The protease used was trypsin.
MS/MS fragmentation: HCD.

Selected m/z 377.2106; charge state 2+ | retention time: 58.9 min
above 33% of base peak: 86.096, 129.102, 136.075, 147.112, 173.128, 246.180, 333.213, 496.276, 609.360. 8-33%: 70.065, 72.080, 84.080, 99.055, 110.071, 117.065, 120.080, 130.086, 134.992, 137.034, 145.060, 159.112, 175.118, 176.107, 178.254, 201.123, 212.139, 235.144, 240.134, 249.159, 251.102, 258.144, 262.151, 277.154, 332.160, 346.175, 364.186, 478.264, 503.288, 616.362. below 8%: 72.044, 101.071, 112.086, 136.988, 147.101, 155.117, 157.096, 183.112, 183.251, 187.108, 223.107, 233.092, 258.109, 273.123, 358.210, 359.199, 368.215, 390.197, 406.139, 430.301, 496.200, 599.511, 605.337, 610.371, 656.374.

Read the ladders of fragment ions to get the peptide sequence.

In neutral form, the 2+ precursor at m/z 377.2106 has a mass of 752.407 Da.

y series from the C-terminal end, starting value H2O + H+ (19.018):
y1 147.112: +128.094 = K
y2 246.180: +99.068 = V
y3 333.213: +87.033 = S
y4 496.276: +163.063 = Y
y5 609.360: +113.084 = L/I
Step from the final y ion to the whole peptide (MH+): 144.05 = a gap that could be G + S

b ions in order from the N-terminus, measured from a proton (1.007):
b2 145.060: +144.053 = a gap that could be G + S
b3 258.144: +113.084 = L/I

Sequence with mass gaps: (144.053 Da)LYSVK. L is written for L/I.

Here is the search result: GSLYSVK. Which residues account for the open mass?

- GS: calculated 144.053, observed 144.053
The whole peptide comes to 752.407 Da, against 752.407 measured.

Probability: 98%
Fragment annotation: 496.276: y4 | 86.096: imm(L/I) | 147.112: y1 | 333.213: y3 | 136.075: imm(Y) | 129.102: y1-H2O | 173.128: int. SL-CO | 246.180: y2 | 609.360: y5 | 130.086: y1-NH3 | 145.060: b2 | 72.080: imm(V) | 117.065: a2 | 249.159: int. LY-CO | 84.080: imm(K-NH3) | 240.134: b3-H2O | 346.175: int. SLY-H2O | 364.186: int. SLY | 277.154: int. LY | 258.144: b3 | 201.123: int. SL | 251.102: int. YS | 478.264: y4-H2O | 159.112: int. SV-CO | 233.092: int. YS-H2O | 223.107: int. YS-CO | 183.112: int. SL-H2O | 187.108: int. SV